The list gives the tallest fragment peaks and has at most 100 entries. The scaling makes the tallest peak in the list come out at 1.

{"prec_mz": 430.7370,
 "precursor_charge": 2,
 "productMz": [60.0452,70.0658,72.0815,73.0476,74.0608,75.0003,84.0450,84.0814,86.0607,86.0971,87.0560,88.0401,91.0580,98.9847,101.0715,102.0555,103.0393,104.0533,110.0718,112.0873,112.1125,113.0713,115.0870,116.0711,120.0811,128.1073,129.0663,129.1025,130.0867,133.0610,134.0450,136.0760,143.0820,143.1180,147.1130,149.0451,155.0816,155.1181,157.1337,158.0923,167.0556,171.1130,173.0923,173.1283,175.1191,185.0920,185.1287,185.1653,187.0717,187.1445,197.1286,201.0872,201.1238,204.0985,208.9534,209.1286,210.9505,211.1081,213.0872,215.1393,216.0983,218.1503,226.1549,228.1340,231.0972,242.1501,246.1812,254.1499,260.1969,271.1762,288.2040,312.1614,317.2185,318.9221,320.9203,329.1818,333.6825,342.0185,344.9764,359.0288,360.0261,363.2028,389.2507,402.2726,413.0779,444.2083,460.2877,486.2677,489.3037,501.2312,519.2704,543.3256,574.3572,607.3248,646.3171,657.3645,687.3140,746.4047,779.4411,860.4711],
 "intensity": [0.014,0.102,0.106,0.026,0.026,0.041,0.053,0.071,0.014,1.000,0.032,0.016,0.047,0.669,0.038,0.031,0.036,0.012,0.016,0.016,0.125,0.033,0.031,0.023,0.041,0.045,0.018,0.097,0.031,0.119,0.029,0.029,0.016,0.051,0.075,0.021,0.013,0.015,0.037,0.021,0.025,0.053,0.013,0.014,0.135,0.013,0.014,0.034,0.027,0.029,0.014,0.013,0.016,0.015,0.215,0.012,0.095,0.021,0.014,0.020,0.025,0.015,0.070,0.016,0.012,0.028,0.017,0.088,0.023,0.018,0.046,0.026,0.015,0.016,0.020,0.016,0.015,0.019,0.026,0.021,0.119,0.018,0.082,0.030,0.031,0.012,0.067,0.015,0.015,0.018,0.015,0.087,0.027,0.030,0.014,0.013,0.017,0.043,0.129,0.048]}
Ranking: {"[Delta:H(2)C(2)]-LNM[Oxidation]ATLR": "likely"}
Fragment ions:
  175.1191 y1
  288.2040 y2
  389.2507 y3
  460.2877 y4
  607.3248 y5
  254.1499 b2
  158.0923 y1-NH3
  271.1762 y2-NH3
  543.3256 y5-CH4SO
  657.3645 y6-CH4SO
  112.1125 a1
  226.1549 a2
  860.4711 p
  74.0608 imm(T)
  86.0971 imm(L/I)
  87.0560 imm(N)
  104.0533 imm(M)
  112.0873 imm(R-NH3)

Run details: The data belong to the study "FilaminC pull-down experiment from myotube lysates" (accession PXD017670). Organisms in this study: Homo sapiens and Mus musculus. The sample: strain: C2 myotubes; material: myotube lysate pull-down eluate (gel band). Enzyme: trypsin. The peptides were measured on Q Exactive. The software merged each recognised isotope cluster into one peak at charge 1.